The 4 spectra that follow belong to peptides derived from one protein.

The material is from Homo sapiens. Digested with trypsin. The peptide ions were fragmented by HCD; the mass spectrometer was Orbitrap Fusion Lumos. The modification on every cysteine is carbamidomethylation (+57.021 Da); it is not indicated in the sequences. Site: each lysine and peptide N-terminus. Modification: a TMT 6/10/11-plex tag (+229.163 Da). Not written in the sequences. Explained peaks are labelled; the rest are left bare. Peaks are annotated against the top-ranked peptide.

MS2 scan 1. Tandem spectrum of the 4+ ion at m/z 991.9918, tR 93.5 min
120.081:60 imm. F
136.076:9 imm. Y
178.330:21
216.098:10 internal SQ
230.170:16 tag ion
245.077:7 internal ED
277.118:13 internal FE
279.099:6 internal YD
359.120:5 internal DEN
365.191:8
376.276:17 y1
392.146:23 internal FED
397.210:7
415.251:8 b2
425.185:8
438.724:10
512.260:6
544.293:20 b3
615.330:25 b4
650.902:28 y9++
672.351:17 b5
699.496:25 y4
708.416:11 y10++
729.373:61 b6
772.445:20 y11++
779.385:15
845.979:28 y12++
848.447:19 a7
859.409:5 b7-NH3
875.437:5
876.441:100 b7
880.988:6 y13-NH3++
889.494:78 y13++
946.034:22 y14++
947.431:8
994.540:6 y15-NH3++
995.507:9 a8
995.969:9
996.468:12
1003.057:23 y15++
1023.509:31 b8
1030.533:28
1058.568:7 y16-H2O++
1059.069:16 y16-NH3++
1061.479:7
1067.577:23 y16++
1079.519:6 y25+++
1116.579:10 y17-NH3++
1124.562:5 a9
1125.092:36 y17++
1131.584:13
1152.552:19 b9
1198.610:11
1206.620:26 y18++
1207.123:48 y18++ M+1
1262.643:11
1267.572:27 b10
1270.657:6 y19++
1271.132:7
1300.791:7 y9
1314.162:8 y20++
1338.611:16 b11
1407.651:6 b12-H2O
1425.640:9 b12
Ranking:
  GQEAGGFFEDASQYDENLSFQDMNLSRPLLK (0.99)

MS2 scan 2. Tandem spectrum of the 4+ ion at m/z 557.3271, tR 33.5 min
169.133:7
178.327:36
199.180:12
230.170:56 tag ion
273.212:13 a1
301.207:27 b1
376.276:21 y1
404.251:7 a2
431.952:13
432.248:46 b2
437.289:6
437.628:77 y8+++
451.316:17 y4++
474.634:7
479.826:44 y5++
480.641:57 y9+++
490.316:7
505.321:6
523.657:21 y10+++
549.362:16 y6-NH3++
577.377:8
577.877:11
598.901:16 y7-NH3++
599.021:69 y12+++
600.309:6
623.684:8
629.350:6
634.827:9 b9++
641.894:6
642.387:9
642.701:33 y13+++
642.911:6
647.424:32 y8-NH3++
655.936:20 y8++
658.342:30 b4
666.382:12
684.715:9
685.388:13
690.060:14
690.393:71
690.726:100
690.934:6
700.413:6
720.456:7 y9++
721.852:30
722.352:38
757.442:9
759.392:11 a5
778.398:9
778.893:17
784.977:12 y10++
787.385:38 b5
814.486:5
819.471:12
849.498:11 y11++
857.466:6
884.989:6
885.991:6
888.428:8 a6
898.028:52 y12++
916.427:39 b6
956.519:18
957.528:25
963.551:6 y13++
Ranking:
  AMPEEEPVRGPAKK (0.99)

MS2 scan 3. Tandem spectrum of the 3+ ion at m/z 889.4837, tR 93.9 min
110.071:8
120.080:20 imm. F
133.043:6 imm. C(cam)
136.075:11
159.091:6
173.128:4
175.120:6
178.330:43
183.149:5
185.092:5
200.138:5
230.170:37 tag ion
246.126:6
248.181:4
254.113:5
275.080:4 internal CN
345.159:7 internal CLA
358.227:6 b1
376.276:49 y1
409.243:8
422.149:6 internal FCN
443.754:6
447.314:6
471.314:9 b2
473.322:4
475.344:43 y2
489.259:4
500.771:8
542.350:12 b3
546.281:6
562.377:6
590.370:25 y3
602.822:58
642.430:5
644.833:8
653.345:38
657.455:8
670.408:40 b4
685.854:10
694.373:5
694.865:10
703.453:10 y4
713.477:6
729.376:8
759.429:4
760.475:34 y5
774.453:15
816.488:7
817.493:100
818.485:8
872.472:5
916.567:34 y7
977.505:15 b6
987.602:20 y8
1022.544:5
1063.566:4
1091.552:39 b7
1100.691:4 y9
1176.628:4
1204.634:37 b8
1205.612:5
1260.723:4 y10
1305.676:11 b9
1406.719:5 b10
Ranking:
  QLAQFCNITTCLAVGGLDVK (0.99)

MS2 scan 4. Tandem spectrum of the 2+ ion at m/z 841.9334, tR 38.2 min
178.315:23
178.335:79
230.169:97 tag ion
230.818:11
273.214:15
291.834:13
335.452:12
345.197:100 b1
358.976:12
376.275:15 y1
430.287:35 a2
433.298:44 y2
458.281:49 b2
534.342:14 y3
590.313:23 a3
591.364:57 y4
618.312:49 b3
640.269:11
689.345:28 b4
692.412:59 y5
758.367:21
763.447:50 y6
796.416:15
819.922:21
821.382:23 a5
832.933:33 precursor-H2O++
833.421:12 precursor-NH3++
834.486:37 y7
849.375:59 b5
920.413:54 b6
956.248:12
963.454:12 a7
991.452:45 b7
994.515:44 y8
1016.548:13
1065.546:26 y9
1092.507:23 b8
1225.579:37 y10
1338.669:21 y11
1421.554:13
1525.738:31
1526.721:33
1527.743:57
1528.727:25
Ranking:
  DICACAATGTGK (0.99)

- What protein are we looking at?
  Probable ATP-dependent RNA helicase DDX27 (DDX27, Q96GQ7).

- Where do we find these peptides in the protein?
  GQEAGGFFEDASQYDENLSFQDMNLSRPLLK (170-200), DICACAATGTGK (226-237), QLAQFCNITTCLAVGGLDVK (280-299), AMPEEEPVRGPAKK (695-708).

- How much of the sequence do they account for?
  77 of its 765 residues (10%).